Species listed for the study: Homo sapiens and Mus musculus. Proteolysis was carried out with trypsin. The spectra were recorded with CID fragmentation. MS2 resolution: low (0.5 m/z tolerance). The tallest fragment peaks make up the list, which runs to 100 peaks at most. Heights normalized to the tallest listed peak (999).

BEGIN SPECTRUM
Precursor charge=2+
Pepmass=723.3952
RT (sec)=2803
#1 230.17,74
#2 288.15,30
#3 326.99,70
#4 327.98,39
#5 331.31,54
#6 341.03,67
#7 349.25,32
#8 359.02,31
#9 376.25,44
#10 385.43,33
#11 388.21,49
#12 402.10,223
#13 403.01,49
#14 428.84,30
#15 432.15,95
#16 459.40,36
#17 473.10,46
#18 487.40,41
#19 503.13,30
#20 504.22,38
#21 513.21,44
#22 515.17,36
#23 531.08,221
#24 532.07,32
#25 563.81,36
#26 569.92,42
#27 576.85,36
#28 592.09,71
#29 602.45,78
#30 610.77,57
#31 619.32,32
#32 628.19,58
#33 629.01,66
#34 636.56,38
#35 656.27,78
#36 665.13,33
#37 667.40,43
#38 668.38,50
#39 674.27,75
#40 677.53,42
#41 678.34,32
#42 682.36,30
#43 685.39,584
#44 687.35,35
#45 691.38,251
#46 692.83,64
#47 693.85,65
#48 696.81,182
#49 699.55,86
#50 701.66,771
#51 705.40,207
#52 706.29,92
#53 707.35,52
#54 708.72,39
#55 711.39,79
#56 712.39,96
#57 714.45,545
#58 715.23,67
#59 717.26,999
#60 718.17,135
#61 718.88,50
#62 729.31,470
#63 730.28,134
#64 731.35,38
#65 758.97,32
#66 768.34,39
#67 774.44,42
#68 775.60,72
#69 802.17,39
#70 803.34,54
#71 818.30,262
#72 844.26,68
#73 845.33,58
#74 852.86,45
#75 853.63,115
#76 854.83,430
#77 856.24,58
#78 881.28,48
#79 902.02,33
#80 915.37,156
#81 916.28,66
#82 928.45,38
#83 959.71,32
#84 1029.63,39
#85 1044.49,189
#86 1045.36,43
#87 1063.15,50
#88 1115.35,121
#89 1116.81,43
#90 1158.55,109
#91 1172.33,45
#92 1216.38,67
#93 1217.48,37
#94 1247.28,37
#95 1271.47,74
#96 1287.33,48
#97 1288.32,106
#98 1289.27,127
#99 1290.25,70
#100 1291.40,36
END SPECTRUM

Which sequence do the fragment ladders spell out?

Given a precursor m/z of 723.3952 and a charge of 2+, the neutral mass equals 1444.776 Da.

Starting from water plus a proton (19.018), the y series reads from the C-terminus:
y2 288.15: +269.13 = perhaps L/I + R (order unknown)
y3 402.10: +113.95 = N
y5 628.19: +226.09 = perhaps E + P, or L/I + L/I (order unknown)
y6 729.31: +101.12 = T
y7 844.26: +114.95 = D
y ion 1115.35: +271.09 = perhaps D + R (order unknown)
How far from the last y ion to MH+? 330.43 = T with the terminal +229.16

b fragments, read from the N-terminus, starting with one proton (1.007):
b2 432.15: +431.14 = perhaps A + M, or D + S, or T + T, after taking off the terminal +229.16 (order unknown)
b ion 717.26: +285.11 = perhaps E + R, or V + W (order unknown)
b ion 818.30: +101.04 = T
b ion 1044.49: +226.19 = perhaps E + P, or L/I + L/I (order unknown)
b ion 1158.55: +114.06 = N
b ion 1271.47: +112.92 = L/I
Last b -> MH+ - H2O (whole peptide): 156.30 = R

Between the cleavages of b 432.15 and y 1115.35, by the precursor mass: 100.71 = T
Between the cleavages of b 432.15 and y 844.26, by the precursor mass: 170.38 = perhaps A + V, or G + L/I (order unknown)

So far the sequence reads [TMT6plex]-TT[170.38 Da]DT[226.19 Da]NLR, with masses in place of the unread parts. I and L are not distinguished.

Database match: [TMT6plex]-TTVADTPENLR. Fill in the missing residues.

The gap of 170.38 is VA, calculated 170.106.
The gap of 226.19 is PE, calculated 226.095.
Total: 1444.772 Da calculated, 1444.776 Da from the precursor.

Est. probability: 0.99
Annotation: 288.15 y2 | 402.10 y3 | 403.01 y3 iso1 | 432.15 b2 | 503.13 a3 | 531.08 y4 or b3 | 628.19 y5 | 714.45 precursor-H2O^2 | 717.26 b5 | 718.17 b5 iso1 | 729.31 y6 | 730.28 y6 iso1 | 818.30 b6 | 844.26 y7 | 915.37 y8 or b7 | 1044.49 b8 | 1045.36 b8 iso1 | 1115.35 y10 | 1158.55 b9 | 1271.47 b10